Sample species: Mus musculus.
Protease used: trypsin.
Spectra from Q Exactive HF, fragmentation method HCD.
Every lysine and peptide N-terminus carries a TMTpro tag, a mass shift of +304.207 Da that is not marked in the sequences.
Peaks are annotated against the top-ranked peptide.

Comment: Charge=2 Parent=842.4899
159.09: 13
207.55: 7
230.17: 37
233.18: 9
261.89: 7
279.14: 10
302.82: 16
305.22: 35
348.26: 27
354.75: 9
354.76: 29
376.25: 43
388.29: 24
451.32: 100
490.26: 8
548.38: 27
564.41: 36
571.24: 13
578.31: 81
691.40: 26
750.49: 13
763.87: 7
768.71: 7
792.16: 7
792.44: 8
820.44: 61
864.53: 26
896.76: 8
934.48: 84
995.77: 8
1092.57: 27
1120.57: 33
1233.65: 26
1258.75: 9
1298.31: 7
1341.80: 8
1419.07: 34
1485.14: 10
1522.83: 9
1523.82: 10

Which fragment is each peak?
451.32	y1 +K
564.41	y2 +I
750.49	y3 +W
864.53	y4 +N
376.25	b1 +A
578.31	b3 +SD
691.40	b4 +L
820.44	b5 +E
934.48	b6 +N
1120.57	b7 +W
1233.65	b8 +I
348.26	a1
792.44	a5
1092.57	a7
159.09	Imm-W
305.22	cleaved tag

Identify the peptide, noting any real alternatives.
{"ASDLENWIK": 0.99}

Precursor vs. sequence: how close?
Calculated m/z: 842.4817; error: +9.7 ppm.